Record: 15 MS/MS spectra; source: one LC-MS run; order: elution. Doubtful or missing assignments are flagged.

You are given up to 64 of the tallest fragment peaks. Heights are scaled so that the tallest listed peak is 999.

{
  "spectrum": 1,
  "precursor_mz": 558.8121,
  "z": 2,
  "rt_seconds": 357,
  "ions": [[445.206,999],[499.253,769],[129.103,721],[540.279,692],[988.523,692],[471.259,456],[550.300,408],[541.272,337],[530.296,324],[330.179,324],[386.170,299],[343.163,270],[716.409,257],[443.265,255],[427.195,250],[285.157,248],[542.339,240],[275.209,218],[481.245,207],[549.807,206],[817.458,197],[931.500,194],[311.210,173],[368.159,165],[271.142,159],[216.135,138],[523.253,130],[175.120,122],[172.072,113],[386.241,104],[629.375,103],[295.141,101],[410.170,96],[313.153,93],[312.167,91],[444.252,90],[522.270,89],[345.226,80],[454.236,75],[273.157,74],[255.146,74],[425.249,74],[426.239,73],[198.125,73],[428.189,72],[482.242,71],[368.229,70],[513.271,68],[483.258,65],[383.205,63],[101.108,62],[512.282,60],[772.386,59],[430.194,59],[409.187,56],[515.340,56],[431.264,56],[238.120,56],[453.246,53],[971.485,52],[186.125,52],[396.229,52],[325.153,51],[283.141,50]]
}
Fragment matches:
mz,ion
101.108,a1
175.120,y1
186.125,b2
283.141,b3-NH3
285.157,internal NAV
345.226,y3
383.205,b4-H2O
549.807,p-H2O^2
550.300,p-NH3^2
629.375,y6
716.409,y7
817.458,y8
931.500,y9
988.523,y10
Top hit: KGNTSNAVGLR
Confidence: 0.99
Molecular formula: C45H81N17O16 | Species: Acididesulfobacillus acetoxydans

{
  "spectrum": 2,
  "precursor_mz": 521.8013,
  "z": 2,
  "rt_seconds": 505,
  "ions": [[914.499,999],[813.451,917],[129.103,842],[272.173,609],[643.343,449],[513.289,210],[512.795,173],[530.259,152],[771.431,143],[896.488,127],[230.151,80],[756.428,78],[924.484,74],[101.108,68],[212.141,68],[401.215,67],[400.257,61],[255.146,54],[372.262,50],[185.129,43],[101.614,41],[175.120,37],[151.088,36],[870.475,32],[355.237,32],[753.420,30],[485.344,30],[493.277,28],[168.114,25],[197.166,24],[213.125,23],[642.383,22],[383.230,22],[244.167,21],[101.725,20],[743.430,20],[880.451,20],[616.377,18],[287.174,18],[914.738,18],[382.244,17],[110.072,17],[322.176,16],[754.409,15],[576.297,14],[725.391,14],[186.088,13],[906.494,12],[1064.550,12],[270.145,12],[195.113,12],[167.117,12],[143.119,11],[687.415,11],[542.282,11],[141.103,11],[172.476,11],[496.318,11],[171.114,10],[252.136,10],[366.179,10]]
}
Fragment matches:
mz,ion
101.108,a1
143.119,internal GI-CO
171.114,internal GI
175.120,y1
212.141,b2-H2O
213.125,b2-NH3
230.151,b2
255.146,y2-NH3
270.145,b3-NH3
272.173,y2
287.174,b3
322.176,y5^2
372.262,a4
382.244,b4-H2O
383.230,b4-NH3
400.257,b4
401.215,y3
496.318,b5-NH3
512.795,p-H2O^2
513.289,p-NH3^2
530.259,y4
642.383,b6
643.343,y5
743.430,a7
753.420,b7-H2O
754.409,b7-NH3
756.428,y6
771.431,b7
813.451,y7
896.488,y8-H2O
914.499,y8
Top hit: KTGIIEEPR
Confidence: 0.99
Molecular formula: C45H79N13O15 | Species: Acididesulfobacillus acetoxydans

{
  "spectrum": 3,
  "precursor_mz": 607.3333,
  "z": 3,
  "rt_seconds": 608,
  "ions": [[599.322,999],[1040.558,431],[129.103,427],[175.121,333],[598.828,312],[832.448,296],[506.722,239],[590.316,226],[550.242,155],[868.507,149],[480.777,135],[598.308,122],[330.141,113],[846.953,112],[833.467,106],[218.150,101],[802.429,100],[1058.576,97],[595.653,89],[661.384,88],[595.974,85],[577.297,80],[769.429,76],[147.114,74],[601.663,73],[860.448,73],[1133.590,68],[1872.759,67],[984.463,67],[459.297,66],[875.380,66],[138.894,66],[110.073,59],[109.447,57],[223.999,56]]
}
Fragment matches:
mz,ion
129.103,y1-H2O
147.114,y1
218.150,y2
459.297,y5
601.663,p-NH3^3
661.384,y7
802.429,b7
832.448,y9
1133.590,y12
Top hit: KTTDKLDSVGNTTAAVAK
Confidence: 0.90
Molecular formula: C76H134N22O29 | Species: Acididesulfobacillus acetoxydans

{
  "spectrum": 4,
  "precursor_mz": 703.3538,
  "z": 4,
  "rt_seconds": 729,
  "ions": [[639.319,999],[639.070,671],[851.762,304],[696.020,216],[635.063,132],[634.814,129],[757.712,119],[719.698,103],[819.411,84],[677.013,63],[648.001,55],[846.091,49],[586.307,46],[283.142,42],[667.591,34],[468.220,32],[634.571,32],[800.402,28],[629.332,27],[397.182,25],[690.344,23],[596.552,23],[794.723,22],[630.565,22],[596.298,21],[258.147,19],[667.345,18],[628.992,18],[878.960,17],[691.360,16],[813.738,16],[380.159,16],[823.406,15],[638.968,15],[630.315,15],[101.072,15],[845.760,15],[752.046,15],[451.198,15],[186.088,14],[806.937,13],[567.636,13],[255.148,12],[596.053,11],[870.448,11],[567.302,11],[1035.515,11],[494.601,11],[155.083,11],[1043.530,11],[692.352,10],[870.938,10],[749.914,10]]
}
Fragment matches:
mz,ion
101.072,imm Q
258.147,b3
283.142,internal PGQ
567.302,y18^3
567.636,y18^3 13C
586.307,y19^3
628.992,y20^3
629.332,y20^3 13C
639.070,y28^4
639.319,y28^4 13C
648.001,y21^3
667.345,y29^4
667.591,y29^4 13C
677.013,y22^3
696.020,y23^3
719.698,y24^3
749.914,y15^2
757.712,y25^3
800.402,y26^3
806.937,y17^2
819.411,y27^3
851.762,y28^3
870.448,y19-NH3^2
878.960,y19^2
1043.530,y23^2
Top hit: SGIPGQNAGSGQGSGGPGFTGRAPVNRGGGR
Confidence: 0.90
Molecular formula: C114H184N44O40 | Species: Acididesulfobacillus acetoxydans

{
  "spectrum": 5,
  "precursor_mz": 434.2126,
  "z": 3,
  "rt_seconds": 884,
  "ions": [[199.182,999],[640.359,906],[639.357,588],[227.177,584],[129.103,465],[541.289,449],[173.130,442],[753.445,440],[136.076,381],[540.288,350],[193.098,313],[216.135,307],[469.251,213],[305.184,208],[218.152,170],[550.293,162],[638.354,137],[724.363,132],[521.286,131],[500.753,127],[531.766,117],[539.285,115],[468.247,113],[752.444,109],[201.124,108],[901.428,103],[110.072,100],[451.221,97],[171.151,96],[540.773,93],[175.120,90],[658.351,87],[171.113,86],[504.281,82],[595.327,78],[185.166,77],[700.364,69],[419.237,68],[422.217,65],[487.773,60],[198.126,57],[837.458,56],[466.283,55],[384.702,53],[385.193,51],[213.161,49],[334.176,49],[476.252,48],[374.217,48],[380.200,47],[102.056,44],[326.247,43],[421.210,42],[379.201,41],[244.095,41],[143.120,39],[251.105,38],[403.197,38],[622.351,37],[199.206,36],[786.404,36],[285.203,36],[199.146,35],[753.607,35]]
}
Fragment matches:
mz,ion
102.056,imm E
136.076,imm Y
175.120,y1
193.098,a2
419.237,y6^2
466.283,y3
476.252,y7^2
531.766,y8-H2O^2
540.773,y8^2
595.327,y4
724.363,y5
837.458,y6
Top hit: GYENLEEKYR
Confidence: 0.90
Molecular formula: C57H85N15O20 | Species: Acididesulfobacillus acetoxydans
Probable co-eluting peptide: ILVAYSKA (2+), giving y2 218.152, b2 227.177, y3 305.184, b3 326.247, y4 468.247, y5 539.285, y6 638.354

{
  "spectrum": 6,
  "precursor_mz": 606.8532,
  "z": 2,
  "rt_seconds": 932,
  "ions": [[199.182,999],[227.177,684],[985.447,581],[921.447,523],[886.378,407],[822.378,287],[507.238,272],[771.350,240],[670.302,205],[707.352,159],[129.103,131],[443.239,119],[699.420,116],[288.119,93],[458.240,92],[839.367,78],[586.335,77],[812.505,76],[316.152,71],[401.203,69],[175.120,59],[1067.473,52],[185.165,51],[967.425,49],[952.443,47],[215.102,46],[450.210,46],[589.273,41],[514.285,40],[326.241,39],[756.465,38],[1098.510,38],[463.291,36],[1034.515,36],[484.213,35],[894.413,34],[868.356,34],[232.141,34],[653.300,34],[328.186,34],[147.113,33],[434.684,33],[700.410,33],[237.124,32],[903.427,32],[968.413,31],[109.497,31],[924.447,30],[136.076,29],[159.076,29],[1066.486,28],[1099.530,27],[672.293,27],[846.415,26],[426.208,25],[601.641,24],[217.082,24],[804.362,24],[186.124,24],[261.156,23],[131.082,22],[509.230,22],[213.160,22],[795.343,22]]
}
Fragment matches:
mz,ion
131.082,a2
159.076,b2
175.120,y1
232.141,y2
288.119,b3
401.203,b4
458.240,y4
463.291,y8^2
514.285,b5
586.335,y5
699.420,y6
812.505,y7
Top hit: SAELLLKPEGR
Confidence: 0.90
Molecular formula: C53H93N15O17 | Species: Acididesulfobacillus acetoxydans
Probable co-eluting peptide: IIVDTYGGM(+15.99)AR (2+), giving b2 227.177, b3 326.241, y4 450.210, y5 507.238, y6 670.302, y7 771.350, y8 886.378, y9 985.447

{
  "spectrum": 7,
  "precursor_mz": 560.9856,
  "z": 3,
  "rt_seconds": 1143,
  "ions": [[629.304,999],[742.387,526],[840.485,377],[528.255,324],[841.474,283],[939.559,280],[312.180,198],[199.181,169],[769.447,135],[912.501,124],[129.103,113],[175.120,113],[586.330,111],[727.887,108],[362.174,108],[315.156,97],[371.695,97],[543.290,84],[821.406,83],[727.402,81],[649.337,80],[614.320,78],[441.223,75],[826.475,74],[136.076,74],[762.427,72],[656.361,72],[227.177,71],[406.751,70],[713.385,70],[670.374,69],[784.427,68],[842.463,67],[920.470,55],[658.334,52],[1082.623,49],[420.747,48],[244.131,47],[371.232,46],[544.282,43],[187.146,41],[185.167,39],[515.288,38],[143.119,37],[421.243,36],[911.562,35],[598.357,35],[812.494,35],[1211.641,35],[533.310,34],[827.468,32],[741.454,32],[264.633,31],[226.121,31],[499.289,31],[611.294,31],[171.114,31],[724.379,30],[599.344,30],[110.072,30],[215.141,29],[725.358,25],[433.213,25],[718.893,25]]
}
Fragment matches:
mz,ion
110.072,imm H
143.119,internal GI-CO
171.114,internal GI
175.120,y1
187.146,internal IT-CO
199.181,a2
215.141,internal IT
227.177,b2
244.131,internal DK
264.633,y4^2
312.180,y2
315.156,y5^2
371.695,y6^2
420.747,b8^2
441.223,y3
528.255,y4
599.344,b5
611.294,y5-H2O
629.304,y5
656.361,b6
670.374,y12^2
724.379,y6-H2O
725.358,y6-NH3
727.887,y13^2
741.454,a7
742.387,y6
769.447,b7
784.427,y14^2
812.494,a8
840.485,b8
911.562,a9
912.501,y8
939.559,b9
1211.641,y11
Top hit: ILDKEGIAVITSEHR
Confidence: 0.99
Molecular formula: C73H125N21O24 | Species: Acididesulfobacillus acetoxydans

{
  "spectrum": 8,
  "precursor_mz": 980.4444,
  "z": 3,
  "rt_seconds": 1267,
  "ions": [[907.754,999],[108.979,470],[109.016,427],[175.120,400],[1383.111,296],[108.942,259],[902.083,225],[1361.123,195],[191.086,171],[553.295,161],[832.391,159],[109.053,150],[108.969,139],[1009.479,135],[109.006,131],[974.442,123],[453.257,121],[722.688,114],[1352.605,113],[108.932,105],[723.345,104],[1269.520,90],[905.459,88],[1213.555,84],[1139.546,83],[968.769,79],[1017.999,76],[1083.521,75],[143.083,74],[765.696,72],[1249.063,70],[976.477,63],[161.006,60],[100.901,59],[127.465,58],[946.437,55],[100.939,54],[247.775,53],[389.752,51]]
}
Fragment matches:
mz,ion
175.120,y1
191.086,a2
453.257,y7^2
553.295,y9^2
907.754,y23^3
974.442,p-H2O^3
1009.479,y17-NH3^2
1017.999,y17^2
1083.521,y18^2
1269.520,b22^2
1352.605,y23-NH3^2
1361.123,y23^2
1383.111,b24^2
Top hit: SMPEAEEMPEAERMSEAERMSEVKR
Confidence: 0.90
Molecular formula: C117H195N35O45S4 | Species: Acididesulfobacillus acetoxydans

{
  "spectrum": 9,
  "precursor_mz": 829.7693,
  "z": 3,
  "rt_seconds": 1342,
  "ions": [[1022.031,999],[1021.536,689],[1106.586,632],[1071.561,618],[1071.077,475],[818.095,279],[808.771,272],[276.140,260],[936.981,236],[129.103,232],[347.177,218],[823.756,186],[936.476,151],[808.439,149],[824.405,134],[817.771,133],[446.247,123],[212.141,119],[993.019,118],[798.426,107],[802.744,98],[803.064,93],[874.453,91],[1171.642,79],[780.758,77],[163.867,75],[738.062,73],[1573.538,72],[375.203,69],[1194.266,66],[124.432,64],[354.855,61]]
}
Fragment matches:
mz,ion
212.141,b2-CH4SO
276.140,b2
347.177,b3
446.247,b4
738.062,y20^3
780.758,y21^3
808.439,p-CH4SO^3
808.771,p-CH4SO^3 13C
823.756,p-H2O^3
936.476,y16^2
936.981,y16^2 13C
993.019,y17^2
1021.536,y18^2
1022.031,y18^2 13C
1071.077,y19^2
1106.586,y20^2
Top hit: M(+15.99)KAVGITDTTLRDAHQSLWATR
Confidence: 0.60

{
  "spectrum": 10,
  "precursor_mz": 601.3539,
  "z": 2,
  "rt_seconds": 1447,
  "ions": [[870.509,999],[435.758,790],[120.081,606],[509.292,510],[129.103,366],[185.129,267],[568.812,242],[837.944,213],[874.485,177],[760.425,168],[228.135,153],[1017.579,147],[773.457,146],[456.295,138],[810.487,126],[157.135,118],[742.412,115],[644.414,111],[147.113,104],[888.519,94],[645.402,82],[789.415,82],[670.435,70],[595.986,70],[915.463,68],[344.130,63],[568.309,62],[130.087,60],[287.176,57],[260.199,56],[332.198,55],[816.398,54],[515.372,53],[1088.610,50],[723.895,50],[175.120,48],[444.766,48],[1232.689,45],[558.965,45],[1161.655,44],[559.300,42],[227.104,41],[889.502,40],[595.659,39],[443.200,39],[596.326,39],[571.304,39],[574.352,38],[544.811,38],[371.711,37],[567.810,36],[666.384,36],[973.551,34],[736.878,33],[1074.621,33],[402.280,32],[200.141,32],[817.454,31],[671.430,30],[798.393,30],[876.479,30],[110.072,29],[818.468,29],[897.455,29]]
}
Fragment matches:
mz,ion
120.081,imm F
129.103,y1-H2O
130.087,y1-NH3
147.113,y1
157.135,a2
185.129,b2
227.104,internal PE
332.198,b3
402.280,y3
435.758,y7^2
509.292,y8^2
515.372,y4
544.811,y9^2
644.414,y5
773.457,y6
870.509,y7
1017.579,y8
1088.610,y9
Top hit: LAFPEELVRK
Confidence: 0.99
Molecular formula: C56H92N14O15 | Species: Acididesulfobacillus acetoxydans
Probable co-eluting peptide: KPMDVASSVKDATAAALK (3+), giving y2 260.199, y8 760.425, b8 816.398, y9 888.519, b9 915.463, y11 1074.621, y12 1161.655, y13 1232.689

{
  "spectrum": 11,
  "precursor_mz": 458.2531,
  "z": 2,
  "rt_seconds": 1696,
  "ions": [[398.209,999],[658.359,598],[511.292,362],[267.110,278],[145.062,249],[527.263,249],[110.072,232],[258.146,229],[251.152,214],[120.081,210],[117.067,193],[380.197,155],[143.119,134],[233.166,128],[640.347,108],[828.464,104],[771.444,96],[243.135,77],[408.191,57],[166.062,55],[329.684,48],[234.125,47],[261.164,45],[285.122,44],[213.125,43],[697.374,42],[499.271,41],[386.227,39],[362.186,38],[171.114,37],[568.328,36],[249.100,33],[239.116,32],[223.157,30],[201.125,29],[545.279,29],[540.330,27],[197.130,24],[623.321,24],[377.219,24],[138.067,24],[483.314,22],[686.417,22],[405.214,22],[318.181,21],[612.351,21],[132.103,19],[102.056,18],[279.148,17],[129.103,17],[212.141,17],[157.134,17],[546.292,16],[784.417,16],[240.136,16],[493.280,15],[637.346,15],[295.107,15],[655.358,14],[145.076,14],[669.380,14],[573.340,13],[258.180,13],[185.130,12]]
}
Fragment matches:
mz,ion
102.056,imm E
110.072,imm H
117.067,a2
120.081,imm F
132.103,y1
143.119,internal GL-CO
145.062,b2
171.114,internal GL
223.157,internal IH-CO
239.116,internal HE-CO
240.136,b3-H2O
243.135,y2-H2O
249.100,internal HE-H2O
251.152,internal IH
258.146,b3
267.110,internal HE
318.181,internal GLF
329.684,y5^2
377.219,y6-H2O^2
380.197,y3-H2O
386.227,y6^2
398.209,y3
405.214,b4
493.280,y4-H2O
511.292,y4
527.263,internal FIHE
637.346,b6-H2O
640.347,y5-H2O
655.358,b6
658.359,y5
771.444,y6
828.464,y7
Top hit: SGLFIHEI
Confidence: 0.99
Molecular formula: C43H66N10O12 | Species: Acididesulfobacillus acetoxydans

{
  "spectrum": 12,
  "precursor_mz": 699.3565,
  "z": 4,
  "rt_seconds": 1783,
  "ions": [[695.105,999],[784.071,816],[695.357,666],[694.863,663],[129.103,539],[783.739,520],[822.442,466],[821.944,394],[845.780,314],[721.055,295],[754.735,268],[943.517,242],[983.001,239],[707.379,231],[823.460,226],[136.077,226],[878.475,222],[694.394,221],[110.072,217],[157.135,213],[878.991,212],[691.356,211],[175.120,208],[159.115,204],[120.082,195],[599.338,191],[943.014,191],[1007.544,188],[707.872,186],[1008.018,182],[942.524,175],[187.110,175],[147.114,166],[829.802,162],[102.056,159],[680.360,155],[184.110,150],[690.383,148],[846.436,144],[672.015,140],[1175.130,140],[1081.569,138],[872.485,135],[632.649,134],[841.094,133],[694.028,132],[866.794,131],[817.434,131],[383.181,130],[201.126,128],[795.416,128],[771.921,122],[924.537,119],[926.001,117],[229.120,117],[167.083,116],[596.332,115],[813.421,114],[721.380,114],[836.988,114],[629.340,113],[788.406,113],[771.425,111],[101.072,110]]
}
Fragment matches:
mz,ion
101.072,a1
102.056,imm E
120.082,imm F
175.120,y1
599.338,y10^2
672.015,y17^3
691.356,b12^2
694.863,p-H2O^4
695.105,p-NH3^4
695.357,p-NH3^4 13C
707.379,y12^2
721.055,y18^3
754.735,y19^3
771.425,y13^2
771.921,y13^2 13C
783.739,y20^3
784.071,y20^3 13C
813.421,y14-NH3^2
821.944,y14^2
822.442,y14^2 13C
845.780,y22^3
878.475,y15^2
943.014,y16^2
943.517,y16^2 13C
1007.544,y17^2
1175.130,y20^2
Top hit: QMSVSTFEEITKSEPERSLTEPLR
Confidence: 0.99
Molecular formula: C119H196N32O43S | Species: Acididesulfobacillus acetoxydans

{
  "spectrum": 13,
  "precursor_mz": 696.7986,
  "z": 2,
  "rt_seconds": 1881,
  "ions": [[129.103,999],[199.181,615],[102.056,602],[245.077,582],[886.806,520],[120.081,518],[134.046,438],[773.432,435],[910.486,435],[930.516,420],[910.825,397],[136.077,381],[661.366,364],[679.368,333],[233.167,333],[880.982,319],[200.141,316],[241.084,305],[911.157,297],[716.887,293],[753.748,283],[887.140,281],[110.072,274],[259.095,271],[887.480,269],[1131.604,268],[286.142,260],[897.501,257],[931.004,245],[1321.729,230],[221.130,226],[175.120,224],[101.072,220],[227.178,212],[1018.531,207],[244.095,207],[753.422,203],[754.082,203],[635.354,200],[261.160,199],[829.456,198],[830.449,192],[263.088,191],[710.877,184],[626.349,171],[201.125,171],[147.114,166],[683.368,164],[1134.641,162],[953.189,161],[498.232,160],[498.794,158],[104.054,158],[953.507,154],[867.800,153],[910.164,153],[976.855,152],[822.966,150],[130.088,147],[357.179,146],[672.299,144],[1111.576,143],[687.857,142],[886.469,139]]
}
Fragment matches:
mz,ion
102.056,imm E
134.046,y1
245.077,y2-H2O
263.088,y2
286.142,b3
357.179,b4
672.299,b6
Top hit: VADAWESLEEED
Confidence: 0.90
Molecular formula: C59H85N13O26 | Species: Acididesulfobacillus acetoxydans

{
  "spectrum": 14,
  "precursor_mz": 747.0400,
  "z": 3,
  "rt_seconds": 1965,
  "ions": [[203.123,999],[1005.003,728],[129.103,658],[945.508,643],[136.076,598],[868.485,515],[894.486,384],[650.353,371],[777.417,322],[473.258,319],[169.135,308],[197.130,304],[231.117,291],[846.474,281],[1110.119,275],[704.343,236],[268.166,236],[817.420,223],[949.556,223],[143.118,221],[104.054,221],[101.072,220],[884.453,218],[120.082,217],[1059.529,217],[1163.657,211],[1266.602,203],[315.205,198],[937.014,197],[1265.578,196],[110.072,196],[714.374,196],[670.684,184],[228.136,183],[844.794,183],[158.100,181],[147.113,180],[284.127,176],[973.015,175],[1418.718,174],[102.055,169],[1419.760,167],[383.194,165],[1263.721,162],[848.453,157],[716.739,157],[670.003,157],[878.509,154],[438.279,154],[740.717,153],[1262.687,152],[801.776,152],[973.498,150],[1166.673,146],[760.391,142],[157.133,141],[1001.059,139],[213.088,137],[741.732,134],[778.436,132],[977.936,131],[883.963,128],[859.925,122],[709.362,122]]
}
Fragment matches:
mz,ion
101.072,imm Q
102.055,imm E
104.054,imm M
129.103,y1-H2O
136.076,imm Y
147.113,y1
203.123,a2
231.117,b2
878.509,y7
883.963,y15^2
949.556,y8
1005.003,y18^2
1163.657,y10
1262.687,y11
Top hit: MVGGQEDM(+15.99)IVDVAYQLAQKK
Confidence: 0.90
Molecular formula: C96H159N25O32S2 | Species: Acididesulfobacillus acetoxydans
Probable co-eluting peptide: GIPVAPADVPVYNPAFDVTPAK (3+), giving b3 268.166, y3 315.205, y7 777.417, y8 848.453, y9 945.508

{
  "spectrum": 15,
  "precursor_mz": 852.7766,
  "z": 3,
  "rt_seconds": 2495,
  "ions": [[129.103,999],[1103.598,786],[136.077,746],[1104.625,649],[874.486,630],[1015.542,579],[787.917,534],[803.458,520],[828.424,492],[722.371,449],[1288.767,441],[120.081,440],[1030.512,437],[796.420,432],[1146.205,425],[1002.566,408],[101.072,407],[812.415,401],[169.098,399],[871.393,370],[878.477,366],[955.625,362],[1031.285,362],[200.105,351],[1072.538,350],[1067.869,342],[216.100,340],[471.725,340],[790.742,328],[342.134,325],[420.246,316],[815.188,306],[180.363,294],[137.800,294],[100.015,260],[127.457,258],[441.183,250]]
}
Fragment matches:
mz,ion
101.072,a1
129.103,y1-H2O
420.246,y4
803.458,y8
871.393,b9
874.486,y9
1002.566,y10
1103.598,y11
Top hit: QNGDASAVQAAQQALTQAQAALTTAK
Confidence: 0.60

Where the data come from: This one is from Acididesulfobacillus acetoxydans. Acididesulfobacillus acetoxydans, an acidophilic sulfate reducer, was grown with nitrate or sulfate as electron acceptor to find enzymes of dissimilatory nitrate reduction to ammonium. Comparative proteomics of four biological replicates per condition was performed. Sample conditions: strain: DSM 29876; material: cells; medium: anoxic basal medium with glycerol and yeast extract; time: mid-exponential phase; treatment: sulfate as electron acceptor (20 mM sulfate). Digest: trypsin. Run on Orbitrap Exploris 480, fragmented with HCD.